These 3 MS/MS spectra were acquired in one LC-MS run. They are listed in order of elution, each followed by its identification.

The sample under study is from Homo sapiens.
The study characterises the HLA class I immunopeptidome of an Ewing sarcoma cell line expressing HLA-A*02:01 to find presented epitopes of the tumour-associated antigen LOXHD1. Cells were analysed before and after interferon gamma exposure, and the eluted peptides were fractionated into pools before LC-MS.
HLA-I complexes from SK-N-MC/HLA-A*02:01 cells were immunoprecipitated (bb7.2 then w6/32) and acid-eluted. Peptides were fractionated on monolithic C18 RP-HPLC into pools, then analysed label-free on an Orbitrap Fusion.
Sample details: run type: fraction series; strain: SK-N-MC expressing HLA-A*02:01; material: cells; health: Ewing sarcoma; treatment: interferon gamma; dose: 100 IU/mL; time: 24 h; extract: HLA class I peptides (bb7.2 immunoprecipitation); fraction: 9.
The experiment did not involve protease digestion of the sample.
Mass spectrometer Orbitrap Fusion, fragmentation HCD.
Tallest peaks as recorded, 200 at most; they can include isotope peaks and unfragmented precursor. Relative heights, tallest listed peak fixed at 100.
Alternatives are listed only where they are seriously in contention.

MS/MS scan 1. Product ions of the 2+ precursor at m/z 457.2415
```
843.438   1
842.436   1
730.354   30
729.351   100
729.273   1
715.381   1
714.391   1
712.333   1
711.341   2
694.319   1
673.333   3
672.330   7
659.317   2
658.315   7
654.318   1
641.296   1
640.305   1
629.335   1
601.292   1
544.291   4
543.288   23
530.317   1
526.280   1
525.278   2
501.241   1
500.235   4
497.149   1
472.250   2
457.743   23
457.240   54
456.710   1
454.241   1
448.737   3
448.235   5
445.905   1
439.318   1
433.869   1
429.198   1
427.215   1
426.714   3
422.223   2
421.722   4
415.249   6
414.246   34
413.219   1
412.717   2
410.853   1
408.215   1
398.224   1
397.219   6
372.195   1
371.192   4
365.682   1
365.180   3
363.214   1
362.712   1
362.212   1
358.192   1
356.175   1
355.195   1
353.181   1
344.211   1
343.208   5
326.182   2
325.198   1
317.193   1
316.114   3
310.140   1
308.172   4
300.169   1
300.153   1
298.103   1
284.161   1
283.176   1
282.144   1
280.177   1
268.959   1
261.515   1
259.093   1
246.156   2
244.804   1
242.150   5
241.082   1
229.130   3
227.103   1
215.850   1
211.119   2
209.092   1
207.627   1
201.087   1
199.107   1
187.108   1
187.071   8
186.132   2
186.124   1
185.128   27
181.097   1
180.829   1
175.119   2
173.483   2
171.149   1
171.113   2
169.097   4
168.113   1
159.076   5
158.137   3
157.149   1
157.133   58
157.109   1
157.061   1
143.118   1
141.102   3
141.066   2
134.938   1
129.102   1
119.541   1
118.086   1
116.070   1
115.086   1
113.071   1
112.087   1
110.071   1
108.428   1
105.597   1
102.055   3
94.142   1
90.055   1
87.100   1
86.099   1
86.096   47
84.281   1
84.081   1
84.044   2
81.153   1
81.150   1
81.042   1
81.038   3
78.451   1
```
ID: ALGEEPARA
Confidence: high
Lower-ranked matches: -
Mods: none
Monoisotopic mass: 912.4665 Da
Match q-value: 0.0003
Organism: Homo sapiens
Fragment assignments:
84.044 E-18 immonium
86.096 L/I immonium
87.100 L/I immonium+i
90.055 y1
102.055 E immonium
112.087 R-17 immonium
141.102 internal PA-28
143.118 internal LG-28
157.133 a2
158.137 a2+i
159.076 internal GE-28
169.097 internal PA
171.113 internal LG
185.128 b2
186.132 b2+i
187.071 internal GE
199.107 internal EP-28
207.627 y4(2+)
209.092 internal EP-18
227.103 internal EP
229.130 y2-17
241.082 internal EE-18
242.150 b3
246.156 y2
259.093 internal EE
282.144 internal LGE-18
298.103 internal GEE-18
300.153 internal LGE
300.169 y3-17
316.114 internal GEE
317.193 y3
325.198 internal PAR
353.181 b4-18
356.175 y7-18(2+)
365.180 y7(2+)
365.682 y7(2+)+i
371.192 b4
372.195 b4+i
397.219 y4-17
398.224 y4-17+i
412.717 b8(2+)
413.219 b8(2+)+i
414.246 y4
415.249 y4+i
421.722 y8(2+)
422.223 y8(2+)+i
429.198 internal LGEE
448.235 precursor-18(2+)
448.737 precursor-18(2+)+i
454.241 internal EPAR
457.240 precursor(2+)
457.743 precursor(2+)+i
500.235 b5
501.241 b5+i
525.278 y5-18
526.280 y5-18+i
543.288 y5
544.291 y5+i
654.318 y6-18
672.330 y6
673.333 y6+i
711.341 y7-18
729.351 y7
730.354 y7+i
842.436 y8
843.438 y8+i

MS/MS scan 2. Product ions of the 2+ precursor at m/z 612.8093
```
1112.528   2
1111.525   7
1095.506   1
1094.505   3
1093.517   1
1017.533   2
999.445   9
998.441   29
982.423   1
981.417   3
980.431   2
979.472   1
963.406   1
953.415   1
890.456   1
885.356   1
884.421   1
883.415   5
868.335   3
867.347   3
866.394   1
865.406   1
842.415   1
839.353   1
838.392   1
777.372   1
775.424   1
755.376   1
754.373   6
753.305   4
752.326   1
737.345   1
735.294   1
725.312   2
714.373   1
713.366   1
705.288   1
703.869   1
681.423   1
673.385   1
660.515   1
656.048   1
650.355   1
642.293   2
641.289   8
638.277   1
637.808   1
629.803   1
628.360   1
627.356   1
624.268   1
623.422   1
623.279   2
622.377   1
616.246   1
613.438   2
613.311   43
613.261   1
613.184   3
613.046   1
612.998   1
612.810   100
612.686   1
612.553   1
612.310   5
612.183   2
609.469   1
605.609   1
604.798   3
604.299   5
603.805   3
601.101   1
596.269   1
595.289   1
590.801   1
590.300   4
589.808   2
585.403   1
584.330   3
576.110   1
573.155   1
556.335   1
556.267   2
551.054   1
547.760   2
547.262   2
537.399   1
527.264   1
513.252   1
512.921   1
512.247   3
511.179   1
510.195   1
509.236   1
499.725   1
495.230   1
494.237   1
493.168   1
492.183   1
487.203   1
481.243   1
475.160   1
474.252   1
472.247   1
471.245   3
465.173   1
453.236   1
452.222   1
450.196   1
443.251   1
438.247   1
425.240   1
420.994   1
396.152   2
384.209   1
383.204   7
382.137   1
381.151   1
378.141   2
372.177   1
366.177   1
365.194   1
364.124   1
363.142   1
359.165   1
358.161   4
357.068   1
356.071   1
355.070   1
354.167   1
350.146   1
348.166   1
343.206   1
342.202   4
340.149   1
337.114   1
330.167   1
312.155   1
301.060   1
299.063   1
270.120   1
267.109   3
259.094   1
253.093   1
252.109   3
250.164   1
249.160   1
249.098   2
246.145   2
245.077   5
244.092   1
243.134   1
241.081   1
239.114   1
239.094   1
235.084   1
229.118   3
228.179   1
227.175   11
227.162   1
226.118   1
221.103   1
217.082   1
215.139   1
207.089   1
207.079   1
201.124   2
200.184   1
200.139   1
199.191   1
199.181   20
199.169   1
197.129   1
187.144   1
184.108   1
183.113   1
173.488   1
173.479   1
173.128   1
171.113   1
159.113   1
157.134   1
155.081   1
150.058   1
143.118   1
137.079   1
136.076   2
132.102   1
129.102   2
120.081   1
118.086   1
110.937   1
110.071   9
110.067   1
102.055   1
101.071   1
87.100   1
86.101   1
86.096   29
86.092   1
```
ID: ILDEIEEHNI
Confidence: high
Lower-ranked matches: -
Mods: none
Monoisotopic mass: 1223.6034 Da
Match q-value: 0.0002
Organism: Homo sapiens
Fragment assignments:
86.096 L/I immonium
87.100 L/I immonium+i
102.055 E immonium
110.071 H immonium
132.102 y1
199.181 a2
200.184 a2+i
215.139 internal EI-28
217.082 internal DE-28
227.175 b2
228.179 b2+i
229.118 y2-17
239.114 internal EH-28
241.081 internal EE-18
243.134 internal EI
245.077 internal DE
246.145 y2
249.098 internal EH-18
252.109 internal HN
259.094 internal EE
267.109 internal EH
340.149 internal LDE-18
342.202 b3
343.206 b3+i
354.167 internal EIE-18
358.161 internal LDE
359.165 internal LDE+i
363.142 internal EHN-18
365.194 y3-18
366.177 y3-17
372.177 internal EIE
378.141 internal EEH-18
381.151 internal EHN
383.204 y3
384.209 y3+i
396.152 internal EEH
443.251 a4
453.236 b4-18
471.245 b4
472.247 b4+i
487.203 internal DEIE
494.237 y4-18
499.725 y8(2+)
509.236 internal IEEH
510.195 internal EEHN
512.247 y4
513.252 y4+i
547.262 b9(2+)
547.760 b9(2+)+i
556.267 y9(2+)
556.335 a5
584.330 b5
603.805 precursor-18(2+)
604.299 precursor-17(2+)
604.798 precursor-17(2+)+i
612.810 precursor(2+)
623.279 y5-18
624.268 y5-17
641.289 y5
642.293 y5+i
713.366 b6
714.373 b6+i
737.345 y6-17
754.373 y6
755.376 y6+i
842.415 b7
865.406 y7-18
866.394 y7-17
883.415 y7
884.421 y7+i
979.472 b8
980.431 y8-18
981.417 y8-17
982.423 y8-17+i
998.441 y8
999.445 y8+i
1093.517 b9
1094.505 y9-17
1095.506 y9-17+i
1111.525 y9
1112.528 y9+i

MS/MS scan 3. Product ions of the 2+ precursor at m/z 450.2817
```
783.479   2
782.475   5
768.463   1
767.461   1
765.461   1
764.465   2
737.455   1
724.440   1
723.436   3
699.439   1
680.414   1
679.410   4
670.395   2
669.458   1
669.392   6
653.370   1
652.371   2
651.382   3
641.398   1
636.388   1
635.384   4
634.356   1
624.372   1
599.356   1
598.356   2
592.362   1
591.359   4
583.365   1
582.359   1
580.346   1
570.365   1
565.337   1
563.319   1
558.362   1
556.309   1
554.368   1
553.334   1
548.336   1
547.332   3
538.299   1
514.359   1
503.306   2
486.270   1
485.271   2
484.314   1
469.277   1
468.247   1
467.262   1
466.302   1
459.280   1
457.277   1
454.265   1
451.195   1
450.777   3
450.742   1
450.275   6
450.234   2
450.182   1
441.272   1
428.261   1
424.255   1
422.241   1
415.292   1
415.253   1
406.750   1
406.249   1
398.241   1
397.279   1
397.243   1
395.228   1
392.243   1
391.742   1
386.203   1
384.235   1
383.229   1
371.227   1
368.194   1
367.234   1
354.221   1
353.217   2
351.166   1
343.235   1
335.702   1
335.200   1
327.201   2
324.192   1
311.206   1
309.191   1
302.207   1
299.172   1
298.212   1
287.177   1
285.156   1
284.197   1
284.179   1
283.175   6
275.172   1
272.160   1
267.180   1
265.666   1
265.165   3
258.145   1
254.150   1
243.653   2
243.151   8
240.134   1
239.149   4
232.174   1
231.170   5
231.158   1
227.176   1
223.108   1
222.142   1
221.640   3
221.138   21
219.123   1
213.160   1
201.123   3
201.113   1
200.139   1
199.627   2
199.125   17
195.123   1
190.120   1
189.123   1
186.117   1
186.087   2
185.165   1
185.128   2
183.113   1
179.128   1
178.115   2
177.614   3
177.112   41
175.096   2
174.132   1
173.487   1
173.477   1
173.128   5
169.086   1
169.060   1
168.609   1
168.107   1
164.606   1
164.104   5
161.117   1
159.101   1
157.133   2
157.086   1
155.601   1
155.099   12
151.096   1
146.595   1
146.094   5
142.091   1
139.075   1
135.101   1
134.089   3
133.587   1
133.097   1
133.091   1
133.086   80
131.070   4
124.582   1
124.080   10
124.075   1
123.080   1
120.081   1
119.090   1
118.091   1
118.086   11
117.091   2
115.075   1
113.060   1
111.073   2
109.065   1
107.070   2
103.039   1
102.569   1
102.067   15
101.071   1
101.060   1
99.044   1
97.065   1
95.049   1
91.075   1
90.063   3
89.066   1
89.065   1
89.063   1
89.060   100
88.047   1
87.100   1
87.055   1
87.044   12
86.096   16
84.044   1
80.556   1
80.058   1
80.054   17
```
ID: SLGQVLALV
Confidence: fairly high
Lower-ranked matches: -
Mods: none
Monoisotopic mass: 898.5488 Da
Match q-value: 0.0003
Organism: Homo sapiens
Fragment assignments:
84.044 Q-17 immonium
86.096 L/I immonium
87.100 L/I immonium+i
101.071 Q immonium
118.086 y1
119.090 y1+i
173.128 a2
174.132 a2+i
183.113 b2-18
201.123 b2
213.160 y2-18
231.170 y2
232.174 y2+i
240.134 b3-18
258.145 b3
284.197 y3-18
302.207 y3
368.194 b4-18
386.203 b4
397.279 y4-18
415.292 y4
441.272 precursor-18(2+)
457.277 a5
467.262 b5-18
468.247 b5-17
485.271 b5
486.270 b5+i
514.359 y5
570.365 a6
580.346 b6-18
598.356 b6
599.356 b6+i
641.398 a7
651.382 b7-18
652.371 b7-17
653.370 b7-17+i
669.392 b7
670.395 b7+i
699.439 y7
764.465 b8-18
782.475 b8
783.479 b8+i